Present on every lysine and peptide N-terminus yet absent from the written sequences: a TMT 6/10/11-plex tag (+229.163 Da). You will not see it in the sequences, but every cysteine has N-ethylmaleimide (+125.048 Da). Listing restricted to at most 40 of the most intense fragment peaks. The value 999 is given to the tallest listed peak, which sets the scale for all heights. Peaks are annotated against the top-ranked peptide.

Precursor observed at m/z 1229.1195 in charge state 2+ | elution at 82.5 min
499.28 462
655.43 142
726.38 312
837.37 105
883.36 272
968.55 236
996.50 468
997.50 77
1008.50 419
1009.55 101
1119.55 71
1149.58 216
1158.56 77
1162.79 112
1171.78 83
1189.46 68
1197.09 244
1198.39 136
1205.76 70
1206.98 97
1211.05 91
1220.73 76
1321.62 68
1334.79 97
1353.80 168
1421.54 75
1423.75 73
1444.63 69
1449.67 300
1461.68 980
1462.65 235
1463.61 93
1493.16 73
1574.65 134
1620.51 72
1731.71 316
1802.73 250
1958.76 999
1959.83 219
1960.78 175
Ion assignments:
- y7, 726.38
- y10, 1008.50
- y13, 1461.68
- y14, 1574.65
- y15, 1802.73
- y17, 1958.76
- b3, 499.28
- b5, 655.43
- b6, 883.36
- b7, 996.50
- b9, 1321.62
- b10, 1449.67
- b13, 1731.71
- y8-NH3, 837.37
- y11-NH3, 1119.55
- y13-NH3, 1444.63
- a7, 968.55
- a10, 1421.54
- b7 13C, 997.50
- y10 13C, 1009.55
- y13 13C, 1462.65
- y17 13C, 1959.83
Match: GPDGVCIPCQPGQPGQLVGR (probable)
Modified residues: only the fixed ones
Molecular formula: C103[13C]4H170N29[15N]O32S2
Calculated monoisotopic mass: 2456.2143 Da
Precursor error: +4.1 ppm
Explained intensity: 76%
Cleavages seen: 7 of 19
From protein: Long-chain fatty acid transport protein 4 (Slc27a4, Q91VE0)
Position in protein: 431-450
Order not shown by the fragments: G1-D3, G4-V5, P8-C9, P11-Q13, P14-R20

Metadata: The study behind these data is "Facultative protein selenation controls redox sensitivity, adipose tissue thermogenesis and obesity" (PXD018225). Material from Mus musculus was analysed. Protein cleavage by trypsin. MS instrument: LTQ Orbitrap Velos | fragmentation: CID. MS2 resolution: low (0.5 m/z tolerance).